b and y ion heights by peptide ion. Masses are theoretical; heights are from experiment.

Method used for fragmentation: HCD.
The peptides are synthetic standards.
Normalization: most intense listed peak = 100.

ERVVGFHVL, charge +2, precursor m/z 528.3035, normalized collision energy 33
132.102	4	y1
231.170	9	y2
286.151	3	b2
385.219	1	b3
413.222	100	b7(2+)
462.756	14	b8(2+)
463.782	2	y8(2+)
484.288	3	b4
541.309	7	b5
572.319	1	y5
671.388	2	y6
688.378	97	b6
825.437	26	b7

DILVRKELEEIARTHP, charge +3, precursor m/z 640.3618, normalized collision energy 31
116.071	73	y1
229.118	19	b2
342.202	8	b3
347.703	4	y6(2+)
412.225	4	y7(2+)
427.758	3	b7(2+)
510.278	4	y4
533.288	4	y9(2+)
548.822	3	b9(2+)
581.315	13	y5
597.372	3	b5
613.343	8	b10(2+)
694.399	9	y6
725.467	3	b6
739.907	4	y12(2+)
783.454	7	b13(2+)
789.442	18	y13(2+)
823.442	16	y7
833.978	7	b14(2+)
845.984	39	y14(2+)
854.509	4	b7
902.507	100	b15(2+)
902.526	100	y15(2+)
952.485	7	y8

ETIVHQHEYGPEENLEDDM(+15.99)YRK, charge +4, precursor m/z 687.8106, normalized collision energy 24
147.113	8	y1
231.098	28	b2
303.214	3	y2
307.160	27	y4(2+)
344.182	15	b3
364.673	23	y5(2+)
422.187	15	y6(2+)
423.217	14	b7(2+)
443.250	7	b4
466.277	5	y3
486.708	15	y7(2+)
487.738	52	b8(2+)
518.896	27	y12(3+)
537.903	17	y13(3+)
543.250	11	y8(2+)
569.270	19	b9(2+)
580.309	8	b5
592.258	11	y14(3+)
597.781	23	b10(2+)
600.272	16	y9(2+)
613.313	10	y4
664.793	13	y10(2+)
680.958	13	y16(3+)
708.367	4	b6
710.828	9	b12(2+)
723.644	16	y17(3+)
728.340	11	y5
729.314	8	y11(2+)
769.331	100	y18(3+)
775.350	20	b13(2+)
777.841	46	y12(2+)
802.354	62	y19(3+)
806.351	67	y13(2+)
832.371	39	b14(2+)
840.048	61	y20(3+)
843.367	34	y6
845.426	11	b7
873.731	10	y21(3+)
887.883	69	y14(2+)
952.404	15	y15(2+)
972.409	24	y7
1020.934	5	y16(2+)
1068.461	5	b18(2+)
1085.493	9	y8

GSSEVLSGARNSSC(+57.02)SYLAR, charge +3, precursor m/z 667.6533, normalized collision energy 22
145.061	4	b2
175.119	1	y1
232.093	5	b3
246.156	1	y2
359.240	2	y3
361.135	14	b4
385.187	1	y6(2+)
428.703	1	y7(2+)
460.204	21	b5
472.743	1	b10(2+)
522.303	2	y4
529.240	1	y9(2+)
529.765	1	b11(2+)
573.281	14	b12(2+)
573.288	14	b6
607.291	6	y10(2+)
609.336	3	y5
616.797	1	b13(2+)
642.809	6	y11(2+)
660.320	7	b7
671.320	48	y12(2+)
696.812	1	b14(2+)
714.836	81	y13(2+)
717.341	1	b8
740.328	1	b15(2+)
769.366	3	y6
771.378	100	y14(2+)
820.912	39	y15(2+)
856.398	2	y7
885.434	11	y16(2+)
928.950	8	y17(2+)
943.430	1	y8
1057.473	1	y9